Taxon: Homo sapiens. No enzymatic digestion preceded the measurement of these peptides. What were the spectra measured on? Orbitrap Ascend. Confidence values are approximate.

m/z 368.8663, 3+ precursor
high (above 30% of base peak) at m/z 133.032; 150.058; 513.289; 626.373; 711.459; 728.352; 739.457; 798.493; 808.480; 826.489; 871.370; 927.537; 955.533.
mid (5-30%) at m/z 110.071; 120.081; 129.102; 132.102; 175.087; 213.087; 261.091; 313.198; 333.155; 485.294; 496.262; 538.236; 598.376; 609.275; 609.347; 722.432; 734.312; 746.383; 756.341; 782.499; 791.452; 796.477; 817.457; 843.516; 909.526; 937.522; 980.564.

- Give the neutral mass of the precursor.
  Neutral mass = 3 × (m/z − 1.00728) = 1103.577 Da.

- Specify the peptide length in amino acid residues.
  Its length is 9 residues.

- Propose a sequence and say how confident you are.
  RRAEILSEM
Est. probability: 0.99
Alternatives: n/a

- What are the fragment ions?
  150.058 -> y1+ | 261.091 -> y2-H2O+ | 485.294 -> a4+ | 496.262 -> b4-NH3+ | 513.289 -> b4+ | 598.376 -> a5+ | 609.347 -> b5-NH3+ | 626.373 -> b5+ | 711.459 -> a6+ | 722.432 -> b6-NH3+ | 739.457 -> b6+ | 798.493 -> a7+ | 808.480 -> b7-H2O+ | 826.489 -> b7+ | 927.537 -> a8+ | 937.522 -> b8-H2O+ | 955.533 -> b8+
Another precursor seems to contribute: HERDAFDTL, charge 3, m/z 368.51; its peaks: 132.102 -> y1+ | 538.236 -> b4+ | 609.275 -> b5+ | 756.341 -> b6+ | 871.370 -> b7+